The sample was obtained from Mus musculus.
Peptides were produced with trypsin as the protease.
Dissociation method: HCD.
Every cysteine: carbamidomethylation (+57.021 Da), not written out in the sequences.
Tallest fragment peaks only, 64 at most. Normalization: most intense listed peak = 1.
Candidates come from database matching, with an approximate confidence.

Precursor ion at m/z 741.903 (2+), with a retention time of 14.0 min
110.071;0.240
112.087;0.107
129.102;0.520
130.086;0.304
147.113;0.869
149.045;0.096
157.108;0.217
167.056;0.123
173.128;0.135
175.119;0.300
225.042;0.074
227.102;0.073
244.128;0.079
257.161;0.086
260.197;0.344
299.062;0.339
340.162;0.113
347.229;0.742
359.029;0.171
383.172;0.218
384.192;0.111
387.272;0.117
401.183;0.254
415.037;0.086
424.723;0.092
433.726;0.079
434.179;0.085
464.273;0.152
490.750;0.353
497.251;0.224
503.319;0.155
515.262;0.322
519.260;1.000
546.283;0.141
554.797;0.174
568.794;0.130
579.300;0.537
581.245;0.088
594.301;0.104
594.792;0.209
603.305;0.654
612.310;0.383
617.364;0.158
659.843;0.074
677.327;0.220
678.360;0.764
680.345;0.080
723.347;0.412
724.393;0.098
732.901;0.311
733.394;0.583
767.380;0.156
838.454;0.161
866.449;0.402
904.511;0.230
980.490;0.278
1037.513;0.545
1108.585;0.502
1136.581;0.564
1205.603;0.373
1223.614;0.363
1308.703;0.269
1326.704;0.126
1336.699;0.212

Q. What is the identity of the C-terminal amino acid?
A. K, that is, lysine.

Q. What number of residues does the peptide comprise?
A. It contains 14 residues.

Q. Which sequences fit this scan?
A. {"RHAVDTSVNGVSIK": "confident, 99%"}

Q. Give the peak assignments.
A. 110.07 -> imm. H, 112.09 -> imm. R-NH3, 129.10 -> y1-H2O, 130.09 -> y1-NH3, 147.11 -> y1, 244.13 -> internal-GVS, 260.20 -> y2, 347.23 -> y3, 384.19 -> b7^2, 424.72 -> b8-H2O^2, 433.73 -> b8^2, 464.27 -> b4, 490.75 -> b9^2, 503.32 -> y5, 519.26 -> b10^2, 568.79 -> b11^2, 579.30 -> b5, 603.31 -> b12-H2O^2, 612.31 -> b12^2, 617.36 -> y6, 659.84 -> b13-H2O^2, 680.35 -> b6, 732.90 -> prec-H2O^2, 733.39 -> prec-NH3^2, 767.38 -> b7, 838.45 -> a8, 866.45 -> b8, 904.51 -> y9, 980.49 -> b9, 1037.51 -> b10, 1108.59 -> a11, 1136.58 -> b11, 1205.60 -> b12-H2O, 1223.61 -> b12, 1308.70 -> y13-H2O, 1326.70 -> y13, 1336.70 -> b13

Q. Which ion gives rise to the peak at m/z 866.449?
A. It is b8 at m/z 866.449: the first 8 residues (RHAVDTSV), charge 1+.

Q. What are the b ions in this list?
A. b4, b5, b6, b7, b8, b9, b10, b11, b12 and b13.

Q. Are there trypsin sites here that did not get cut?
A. It contains 1, located after R1.